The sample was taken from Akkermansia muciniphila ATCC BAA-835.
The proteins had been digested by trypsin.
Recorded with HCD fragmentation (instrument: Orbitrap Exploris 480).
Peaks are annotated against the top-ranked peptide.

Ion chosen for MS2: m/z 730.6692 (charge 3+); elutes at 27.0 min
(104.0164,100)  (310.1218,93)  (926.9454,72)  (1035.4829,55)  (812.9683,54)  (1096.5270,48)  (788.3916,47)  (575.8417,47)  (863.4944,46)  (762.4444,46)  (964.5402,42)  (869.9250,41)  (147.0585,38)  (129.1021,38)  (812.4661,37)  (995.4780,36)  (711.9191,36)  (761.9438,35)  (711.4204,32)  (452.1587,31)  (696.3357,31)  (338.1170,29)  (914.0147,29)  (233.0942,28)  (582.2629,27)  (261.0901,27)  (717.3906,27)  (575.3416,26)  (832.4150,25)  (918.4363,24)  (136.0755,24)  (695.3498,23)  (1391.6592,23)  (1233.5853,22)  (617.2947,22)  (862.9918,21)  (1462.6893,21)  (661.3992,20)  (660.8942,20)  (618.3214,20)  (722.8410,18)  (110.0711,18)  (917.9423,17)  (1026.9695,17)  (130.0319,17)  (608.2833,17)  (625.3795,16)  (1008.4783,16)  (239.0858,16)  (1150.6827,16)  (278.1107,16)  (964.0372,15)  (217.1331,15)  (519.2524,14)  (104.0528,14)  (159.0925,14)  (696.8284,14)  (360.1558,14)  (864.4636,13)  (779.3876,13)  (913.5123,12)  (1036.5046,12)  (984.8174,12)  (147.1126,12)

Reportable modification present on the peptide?
Affirmative: propionamide on C1.

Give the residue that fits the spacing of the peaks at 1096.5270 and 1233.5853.
That is a gap of 137.0583, so it matches histidine (H) (residue mass 137.0589).

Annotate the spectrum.
519.2524,y(4)
618.3214,y(5)
717.3906,y(6)
832.4150,y(7)
995.4780,y(8)
1096.5270,y(9)
1233.5853,y(10)
617.2947,y(10)²⁺
1391.6592,y(12)
696.3357,y(12)²⁺
1462.6893,y(13)
788.3916,y(14)²⁺
869.9250,y(15)²⁺
926.9454,y(16)²⁺
1008.4783,y(17)²⁺
338.1170,b(2)
452.1587,b(3)
722.8410,y(13)-H2O²⁺
779.3876,y(14)-H2O²⁺
917.9423,y(16)-H2O²⁺
918.4363,y(16)-NH3²⁺
147.0585,a(1)
310.1218,a(2)
110.0711,Imm-H
136.0755,Imm-Y

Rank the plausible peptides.
1) C[Propionamide]YNYLAGTHTYDVVENTR (fairly confident)